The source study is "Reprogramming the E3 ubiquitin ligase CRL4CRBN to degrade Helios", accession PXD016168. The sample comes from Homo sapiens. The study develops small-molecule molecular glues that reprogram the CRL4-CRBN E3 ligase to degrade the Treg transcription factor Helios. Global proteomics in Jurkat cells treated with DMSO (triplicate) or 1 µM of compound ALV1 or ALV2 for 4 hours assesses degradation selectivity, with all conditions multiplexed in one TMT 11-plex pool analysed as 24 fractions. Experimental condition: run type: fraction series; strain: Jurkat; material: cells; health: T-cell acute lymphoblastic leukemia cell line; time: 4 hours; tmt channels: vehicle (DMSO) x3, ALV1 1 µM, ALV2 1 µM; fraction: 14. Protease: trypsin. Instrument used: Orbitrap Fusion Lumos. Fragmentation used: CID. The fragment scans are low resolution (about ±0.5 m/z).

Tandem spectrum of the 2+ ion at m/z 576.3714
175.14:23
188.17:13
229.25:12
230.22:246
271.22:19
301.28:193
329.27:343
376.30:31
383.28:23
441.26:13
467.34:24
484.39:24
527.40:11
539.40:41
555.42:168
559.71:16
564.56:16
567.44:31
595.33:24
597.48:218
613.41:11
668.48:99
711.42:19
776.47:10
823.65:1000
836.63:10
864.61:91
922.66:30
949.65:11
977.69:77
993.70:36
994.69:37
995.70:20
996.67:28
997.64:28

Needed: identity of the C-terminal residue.
That is arginine (R).

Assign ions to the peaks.
m/z 175.14: y1
m/z 484.39: y4
m/z 597.48: y5
m/z 823.65: y7
m/z 329.27: b1
m/z 555.42: b3
m/z 668.48: b4
m/z 864.61: b6
m/z 977.69: b7
m/z 467.34: y4-NH3
m/z 301.28: a1
m/z 527.40: a3
m/z 567.44: prec-H2O++

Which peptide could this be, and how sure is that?
(+229.16)-VPELPVIR
Match confidence: 0.99

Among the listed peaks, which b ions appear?
b1, b3, b4, b6 and b7.

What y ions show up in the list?
y1, y4, y5 and y7.

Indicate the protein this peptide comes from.
Lipid droplet-associated hydrolase (LDAH, Q9H6V9), residues 152 to 159.

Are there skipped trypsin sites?
No missed cleavages.